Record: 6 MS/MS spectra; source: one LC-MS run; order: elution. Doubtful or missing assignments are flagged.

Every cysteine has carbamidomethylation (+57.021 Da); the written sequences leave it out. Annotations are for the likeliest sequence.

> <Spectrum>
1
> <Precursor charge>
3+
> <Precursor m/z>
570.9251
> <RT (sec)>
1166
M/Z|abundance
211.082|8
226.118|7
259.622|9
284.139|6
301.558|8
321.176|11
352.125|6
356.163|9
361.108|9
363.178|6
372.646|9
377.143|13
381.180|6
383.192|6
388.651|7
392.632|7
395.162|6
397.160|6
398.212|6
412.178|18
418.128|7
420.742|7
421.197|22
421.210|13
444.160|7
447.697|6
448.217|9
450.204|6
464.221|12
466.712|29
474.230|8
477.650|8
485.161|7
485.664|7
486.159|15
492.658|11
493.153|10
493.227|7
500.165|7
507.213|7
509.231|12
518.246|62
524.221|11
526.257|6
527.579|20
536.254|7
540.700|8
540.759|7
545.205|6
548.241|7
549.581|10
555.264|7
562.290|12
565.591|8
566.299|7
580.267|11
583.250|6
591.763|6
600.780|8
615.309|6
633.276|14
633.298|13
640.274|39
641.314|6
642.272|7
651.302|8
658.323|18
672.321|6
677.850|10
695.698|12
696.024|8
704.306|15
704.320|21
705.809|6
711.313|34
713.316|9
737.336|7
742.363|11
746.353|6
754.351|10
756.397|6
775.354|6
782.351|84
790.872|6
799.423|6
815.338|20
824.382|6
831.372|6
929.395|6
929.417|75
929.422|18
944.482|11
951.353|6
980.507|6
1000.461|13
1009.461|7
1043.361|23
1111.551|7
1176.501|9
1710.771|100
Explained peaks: y5 2+ at 259.62, y3 at 284.14, int(PHAG) at 363.18, int(PGPE) at 381.18, y4 at 421.20, y5 at 518.25, y11 2+ at 536.25, y12-NH3 2+ at 591.76, y6 at 633.28, b6 at 640.27, y7 at 704.31, y14-H2O 2+ at 704.32, b14-NH3 2+ at 705.81, b7 at 711.31, y14 2+ at 713.32, a8 at 754.35, b8 at 782.35, y8-NH3 at 815.34, y9 at 929.42, y10 at 1000.46, b12-NH3 at 1176.50, precursor at 1710.77
First choice: MPGPEQAAPQADPHAGH - 0.99
Theoretical neutral mass: 1709.7580 Da; Bond coverage: 9 of 16; Peptide ends: one end was not made by the enzyme

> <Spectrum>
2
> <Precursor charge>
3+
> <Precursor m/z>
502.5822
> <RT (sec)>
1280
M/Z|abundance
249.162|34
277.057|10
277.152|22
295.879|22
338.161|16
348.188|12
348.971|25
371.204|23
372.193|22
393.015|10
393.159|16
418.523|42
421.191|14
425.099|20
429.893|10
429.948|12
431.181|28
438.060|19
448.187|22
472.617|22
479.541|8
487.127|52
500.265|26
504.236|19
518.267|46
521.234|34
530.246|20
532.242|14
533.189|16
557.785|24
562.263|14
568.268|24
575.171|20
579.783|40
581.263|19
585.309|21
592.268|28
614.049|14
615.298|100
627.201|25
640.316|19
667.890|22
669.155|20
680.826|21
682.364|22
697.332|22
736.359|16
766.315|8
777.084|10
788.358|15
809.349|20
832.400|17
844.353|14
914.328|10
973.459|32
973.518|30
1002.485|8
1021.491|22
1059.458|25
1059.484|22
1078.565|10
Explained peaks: a2 at 249.16, b2 at 277.15, b3 at 348.19, y3 at 371.20, y4-H2O at 500.27, y4 at 518.27, y9-H2O 2+ at 521.23, y9 2+ at 530.25, b10 2+ at 568.27, y10 2+ at 579.78, y11 2+ at 615.30, y9 at 1059.48
First choice: IYAVSTDTHFSHK - 0.65

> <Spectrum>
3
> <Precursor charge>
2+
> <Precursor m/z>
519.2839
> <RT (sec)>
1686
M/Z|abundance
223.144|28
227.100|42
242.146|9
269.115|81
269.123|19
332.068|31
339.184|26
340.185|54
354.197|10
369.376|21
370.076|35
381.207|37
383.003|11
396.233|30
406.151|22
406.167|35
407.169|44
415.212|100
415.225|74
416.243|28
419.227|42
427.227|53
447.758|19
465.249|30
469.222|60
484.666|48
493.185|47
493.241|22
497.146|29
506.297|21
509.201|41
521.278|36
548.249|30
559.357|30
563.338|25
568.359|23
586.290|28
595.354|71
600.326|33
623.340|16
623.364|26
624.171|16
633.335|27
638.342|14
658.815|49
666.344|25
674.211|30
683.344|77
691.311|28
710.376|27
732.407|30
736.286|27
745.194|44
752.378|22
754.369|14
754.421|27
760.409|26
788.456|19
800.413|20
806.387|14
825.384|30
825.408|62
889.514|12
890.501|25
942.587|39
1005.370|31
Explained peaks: y4 at 415.23, y6 at 586.29, a7 at 595.35, b7 at 623.34, y7 at 683.34, y8 at 754.37, b9-NH3 at 760.41, y9 at 825.41, b10 at 890.50
First choice: LVAAPGNPGIE - 0.85
Theoretical neutral mass: 1036.5553 Da; Bond coverage: 6 of 10; Peptide ends: one end was not made by the enzyme

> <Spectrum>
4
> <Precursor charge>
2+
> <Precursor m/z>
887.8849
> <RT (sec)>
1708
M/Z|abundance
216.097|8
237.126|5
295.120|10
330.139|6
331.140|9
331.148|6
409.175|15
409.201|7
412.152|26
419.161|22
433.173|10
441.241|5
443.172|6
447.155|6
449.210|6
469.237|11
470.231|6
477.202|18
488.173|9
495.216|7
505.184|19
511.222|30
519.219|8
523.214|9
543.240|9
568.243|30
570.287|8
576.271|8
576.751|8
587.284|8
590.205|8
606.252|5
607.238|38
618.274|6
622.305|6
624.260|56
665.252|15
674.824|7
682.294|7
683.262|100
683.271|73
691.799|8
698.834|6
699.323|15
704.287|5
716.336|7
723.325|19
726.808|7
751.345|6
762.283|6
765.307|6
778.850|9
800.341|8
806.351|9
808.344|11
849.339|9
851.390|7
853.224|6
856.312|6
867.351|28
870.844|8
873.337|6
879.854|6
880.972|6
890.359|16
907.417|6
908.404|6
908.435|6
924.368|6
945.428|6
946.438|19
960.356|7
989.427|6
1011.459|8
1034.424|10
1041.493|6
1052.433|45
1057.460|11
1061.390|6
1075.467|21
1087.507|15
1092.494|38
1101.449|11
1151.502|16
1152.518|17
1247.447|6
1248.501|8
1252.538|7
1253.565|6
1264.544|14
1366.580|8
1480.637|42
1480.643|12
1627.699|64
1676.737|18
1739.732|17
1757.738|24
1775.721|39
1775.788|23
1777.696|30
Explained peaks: int(TN) at 216.10, a2 at 237.13, int(TNN) at 330.14, y3 at 409.18, b3 at 412.15, int(M(ox)VGD) at 419.16, int(PSGQV) at 469.24, b4 at 511.22, y4 at 523.21, b5 at 568.24, int(PSGQVT) at 570.29, y5-H2O at 606.25, y5-NH3 at 607.24, y5 at 624.26, b6-H2O at 665.25, b6 at 683.27, y6 at 723.33, b8-H2O at 849.34, y7 at 851.39, b8 at 867.35, y8 at 908.40, b9 at 924.37, b10-H2O at 1034.42, b10 at 1052.43, y10-NH3 at 1075.47, b11-CH4SO at 1087.51, y10 at 1092.49, b11 at 1151.50, b12 at 1252.54, y12 at 1264.54, b13 at 1366.58, b14 at 1480.64, b15 at 1627.70
First choice: YTM(ox)VGDPSGQVTNNFE - 0.99
Theoretical neutral mass: 1773.7516 Da; Bond coverage: 12 of 15; Peptide ends: one end was not made by the enzyme

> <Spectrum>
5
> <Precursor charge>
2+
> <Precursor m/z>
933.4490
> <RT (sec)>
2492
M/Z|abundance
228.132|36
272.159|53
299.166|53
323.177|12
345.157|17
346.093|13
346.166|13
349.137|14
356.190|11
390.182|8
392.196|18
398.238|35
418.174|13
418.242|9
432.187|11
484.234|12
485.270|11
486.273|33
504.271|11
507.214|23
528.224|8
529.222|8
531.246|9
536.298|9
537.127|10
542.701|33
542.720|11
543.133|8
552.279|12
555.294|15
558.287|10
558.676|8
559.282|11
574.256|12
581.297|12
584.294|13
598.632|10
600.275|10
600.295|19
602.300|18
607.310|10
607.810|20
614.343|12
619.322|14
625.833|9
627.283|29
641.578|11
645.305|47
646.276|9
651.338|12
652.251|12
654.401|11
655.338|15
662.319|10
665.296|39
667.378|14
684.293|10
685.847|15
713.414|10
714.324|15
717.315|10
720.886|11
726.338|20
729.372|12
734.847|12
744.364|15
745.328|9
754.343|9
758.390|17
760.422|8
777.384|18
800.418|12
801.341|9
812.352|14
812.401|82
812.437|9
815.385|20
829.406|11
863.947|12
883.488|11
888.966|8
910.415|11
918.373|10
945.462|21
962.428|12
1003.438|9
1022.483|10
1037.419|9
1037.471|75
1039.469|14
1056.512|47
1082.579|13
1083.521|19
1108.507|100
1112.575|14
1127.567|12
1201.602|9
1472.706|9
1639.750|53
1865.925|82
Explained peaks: b2 at 228.13, b3 at 299.17, int(CIA) at 345.16, y3 at 392.20, b4 at 398.24, int(AVSC) at 418.17, int(SCIA) at 432.19, b5 at 485.27, y4 at 507.21, y12-H2O 2+ at 602.30, b6-H2O at 627.28, b6 at 645.31, y6 at 665.30, b7 at 758.39, y7 at 812.35, b8-NH3 at 812.40, y10 at 1037.47, y11 at 1108.51, b12 at 1201.60
First choice: NIAVSCIAPGAFASDMNK - 0.99
Theoretical neutral mass: 1864.8812 Da; Bond coverage: 11 of 17; Peptide ends: one end was not made by the enzyme

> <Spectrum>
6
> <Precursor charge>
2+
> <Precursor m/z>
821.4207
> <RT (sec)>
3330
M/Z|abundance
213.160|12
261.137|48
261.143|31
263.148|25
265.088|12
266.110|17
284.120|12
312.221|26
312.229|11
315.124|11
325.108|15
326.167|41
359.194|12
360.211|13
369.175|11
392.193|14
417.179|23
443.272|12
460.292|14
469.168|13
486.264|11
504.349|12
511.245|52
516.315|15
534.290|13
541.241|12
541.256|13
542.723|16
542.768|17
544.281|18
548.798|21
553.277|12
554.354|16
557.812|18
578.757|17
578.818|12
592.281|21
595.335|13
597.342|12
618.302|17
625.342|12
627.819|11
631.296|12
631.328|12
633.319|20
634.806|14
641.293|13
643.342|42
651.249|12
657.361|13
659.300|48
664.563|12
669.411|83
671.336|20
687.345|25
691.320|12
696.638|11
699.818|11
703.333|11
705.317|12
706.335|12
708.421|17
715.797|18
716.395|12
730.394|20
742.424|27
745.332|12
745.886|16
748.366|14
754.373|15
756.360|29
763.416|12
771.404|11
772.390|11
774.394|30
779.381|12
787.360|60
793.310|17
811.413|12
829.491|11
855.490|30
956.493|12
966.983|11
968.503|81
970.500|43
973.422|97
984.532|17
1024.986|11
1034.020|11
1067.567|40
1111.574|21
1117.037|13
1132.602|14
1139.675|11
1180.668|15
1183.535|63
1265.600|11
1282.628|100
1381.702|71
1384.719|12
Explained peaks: y2 at 261.14, int(LVV) at 312.23, b3 at 315.12, int(PVE) at 326.17, y3 at 360.21, b5 at 511.25, y5-H2O at 554.35, int(PVEFGE) at 659.30, y6 at 669.41, b7 at 787.36, y8 at 855.49, b9 at 973.42, y9-H2O at 984.53, b12-NH3 at 1265.60, b12 at 1282.63, b13 at 1381.70
First choice: DAQPVEFGEPLVVIE - 0.60

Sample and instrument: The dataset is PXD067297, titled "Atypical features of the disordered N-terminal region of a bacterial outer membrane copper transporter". Sample from Caulobacter vibrioides NA1000. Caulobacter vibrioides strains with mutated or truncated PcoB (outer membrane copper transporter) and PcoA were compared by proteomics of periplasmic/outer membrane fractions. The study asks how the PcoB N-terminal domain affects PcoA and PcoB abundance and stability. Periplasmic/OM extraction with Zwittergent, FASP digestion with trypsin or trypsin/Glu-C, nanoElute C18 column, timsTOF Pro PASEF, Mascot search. The sample: strain: NA1000; medium: PYE. Peptides were produced with trypsin as the protease. What were the spectra measured on? timsTOF Pro.